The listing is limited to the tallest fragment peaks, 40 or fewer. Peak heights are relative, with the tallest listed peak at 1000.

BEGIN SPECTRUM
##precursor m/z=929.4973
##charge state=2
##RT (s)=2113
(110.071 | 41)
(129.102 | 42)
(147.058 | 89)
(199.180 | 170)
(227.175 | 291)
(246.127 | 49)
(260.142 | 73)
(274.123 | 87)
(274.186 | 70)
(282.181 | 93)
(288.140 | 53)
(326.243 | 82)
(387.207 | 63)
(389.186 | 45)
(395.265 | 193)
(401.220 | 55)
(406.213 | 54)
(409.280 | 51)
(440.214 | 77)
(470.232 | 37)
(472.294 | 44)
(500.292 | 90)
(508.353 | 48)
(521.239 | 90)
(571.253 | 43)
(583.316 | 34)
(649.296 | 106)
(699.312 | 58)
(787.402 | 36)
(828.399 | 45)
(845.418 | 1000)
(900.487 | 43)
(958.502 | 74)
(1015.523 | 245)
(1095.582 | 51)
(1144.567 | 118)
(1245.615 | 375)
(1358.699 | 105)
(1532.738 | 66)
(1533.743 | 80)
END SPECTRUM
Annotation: {"y3": 406.21, "y4": 521.24, "y5": 649.30, "y7": 845.42, "y8": 958.50, "y9": 1015.52, "y10": 1144.57, "y11": 1245.62, "y12": 1358.70, "y13": 1532.74, "b2": 227.18, "b3": 326.24, "b4": 500.29, "b8": 900.49, "y1-18": 129.10, "y3-17": 389.19, "y7-17": 828.40, "a2": 199.18, "a4": 472.29, "VC[Propionamide]-28 internal": 246.13, "C[Propionamide]I-28 internal": 260.14, "VC[Propionamide] internal": 274.12, "C[Propionamide]I internal": 288.14, "IVC[Propionamide] internal": 387.21, "PVQD internal": 440.21, "PVQDM internal": 571.25, "PVQDMQ internal": 699.31, "y13 isotope": 1533.74}
Candidate: LIVC[Propionamide]ITEGIPVQDMQK
ID confidence: probable
Mods: propionamide on C4
Error: +3.3 ppm
Intensity explained: 82%
Bond coverage: 11 of 15
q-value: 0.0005
Taxon: Akkermansia muciniphila
Residues whose order the peaks leave open: P10-V11, M14-K16

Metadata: Source organism: Akkermansia muciniphila ATCC BAA-835. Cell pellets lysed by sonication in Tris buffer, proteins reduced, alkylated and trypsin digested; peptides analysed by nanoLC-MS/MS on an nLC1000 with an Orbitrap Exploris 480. Experimental condition: strain: MucT (ATCC BAA-835); material: cells; medium: basal medium; treatment: vehicle control; time: 12 h. Enzyme: trypsin. Acquisition: HCD on Orbitrap Exploris 480.